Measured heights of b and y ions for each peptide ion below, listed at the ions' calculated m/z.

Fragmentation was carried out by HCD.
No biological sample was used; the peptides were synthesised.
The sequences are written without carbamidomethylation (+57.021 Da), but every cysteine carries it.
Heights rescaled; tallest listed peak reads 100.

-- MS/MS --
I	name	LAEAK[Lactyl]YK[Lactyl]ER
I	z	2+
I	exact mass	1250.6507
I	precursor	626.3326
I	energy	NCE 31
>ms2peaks
175.119  46 "y1";
185.128  100 "b2";
304.162  19 "y2";
314.171  25 "b3";
334.174  4 "y4^2";
385.208  7 "b4";
434.232  13 "y5^2";
469.751  8 "y6^2";
504.278  38 "y3";
534.272  1 "y7^2";
585.324  2 "b5";
667.341  88 "y4";
748.388  3 "b6";
867.457  46 "y5";
938.494  75 "y6";
1067.537  68 "y7";
1077.546  1 "b8";
1138.574  22 "y8"

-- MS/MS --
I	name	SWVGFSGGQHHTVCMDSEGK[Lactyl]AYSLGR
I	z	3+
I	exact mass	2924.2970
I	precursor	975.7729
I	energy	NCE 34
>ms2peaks
175.119  13 "y1";
232.140  5 "y2";
274.119  100 "b2";
345.224  3 "y3";
373.187  9 "b3";
430.208  7 "b4";
432.257  11 "y4";
595.320  13 "y5";
666.357  18 "y6";
866.473  3 "y7";
923.495  25 "y8";
1052.537  9 "y9";
1131.505  3 "y20^2";
1139.569  30 "y10";
1254.596  16 "y11";
1277.066  6 "y23^2";
1385.637  10 "y12"

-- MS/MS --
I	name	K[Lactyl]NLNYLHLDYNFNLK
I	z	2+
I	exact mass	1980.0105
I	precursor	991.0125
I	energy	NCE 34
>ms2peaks
147.113  89 "y1";
315.166  52 "b2";
521.308  100 "y4";
1163.584  46 "y9";
1276.668  54 "y10";
1553.775  67 "y12"

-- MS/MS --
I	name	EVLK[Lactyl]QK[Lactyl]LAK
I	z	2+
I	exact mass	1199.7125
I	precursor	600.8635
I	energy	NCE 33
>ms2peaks
147.113  13 "y1";
218.150  17 "y2";
229.118  55 "b2";
331.234  2 "y3";
342.202  16 "b3";
430.266  8 "y6^2";
486.808  15 "y7^2";
542.318  18 "b4";
659.409  100 "y5";
859.525  62 "y6";
870.493  3 "b6";
972.609  43 "y7";
1054.614  1 "b8"